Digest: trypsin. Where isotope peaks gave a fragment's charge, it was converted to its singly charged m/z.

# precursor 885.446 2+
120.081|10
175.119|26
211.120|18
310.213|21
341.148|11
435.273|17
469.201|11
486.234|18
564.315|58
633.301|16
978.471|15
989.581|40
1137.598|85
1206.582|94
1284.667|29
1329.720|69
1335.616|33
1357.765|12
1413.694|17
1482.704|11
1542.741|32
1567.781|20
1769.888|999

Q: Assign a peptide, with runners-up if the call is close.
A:
#1 AREEFPTFIDEFIR, very strong

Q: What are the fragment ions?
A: prec 1769.888; b10 1206.582; y9 1137.598; y4 564.315; b11 1335.616; y12 1542.741; y10 1284.667; y1 175.119; b4 486.234; b2-17 211.120; y11 1413.694; y3 435.273; b5 633.301; b8 978.471; b12 1482.704; b4-17 469.201; immonium F 120.081

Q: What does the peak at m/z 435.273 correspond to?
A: The ion y3 accounts for m/z 435.273: the last 3 residues (FIR), charge 1+.

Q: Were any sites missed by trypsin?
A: Missed cleavages: 1; C-terminal to R2.

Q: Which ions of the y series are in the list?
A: y1, y3, y4, y9, y10, y11 and y12.